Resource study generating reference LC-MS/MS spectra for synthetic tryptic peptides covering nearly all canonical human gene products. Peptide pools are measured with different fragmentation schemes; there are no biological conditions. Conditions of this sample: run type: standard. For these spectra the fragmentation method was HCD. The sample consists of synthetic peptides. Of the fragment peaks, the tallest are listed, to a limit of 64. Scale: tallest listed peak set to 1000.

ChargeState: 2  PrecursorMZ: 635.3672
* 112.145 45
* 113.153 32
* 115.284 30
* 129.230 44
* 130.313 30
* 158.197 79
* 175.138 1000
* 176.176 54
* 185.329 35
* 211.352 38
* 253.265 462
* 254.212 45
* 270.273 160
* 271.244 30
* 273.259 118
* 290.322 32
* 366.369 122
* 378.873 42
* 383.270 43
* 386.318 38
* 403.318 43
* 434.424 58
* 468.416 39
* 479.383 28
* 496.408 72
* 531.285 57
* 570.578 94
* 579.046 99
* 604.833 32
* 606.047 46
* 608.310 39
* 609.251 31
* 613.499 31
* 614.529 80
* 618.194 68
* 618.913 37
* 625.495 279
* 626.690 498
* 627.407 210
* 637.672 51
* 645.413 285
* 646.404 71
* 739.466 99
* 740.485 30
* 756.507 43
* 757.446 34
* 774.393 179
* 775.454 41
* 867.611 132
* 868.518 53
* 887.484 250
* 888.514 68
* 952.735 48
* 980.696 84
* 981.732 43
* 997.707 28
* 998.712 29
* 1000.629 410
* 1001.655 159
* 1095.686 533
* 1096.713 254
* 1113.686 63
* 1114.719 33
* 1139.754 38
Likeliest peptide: IRILENQLDR
Probability: 60%
Explained peaks: 383.270 -> b3, 531.285 -> y4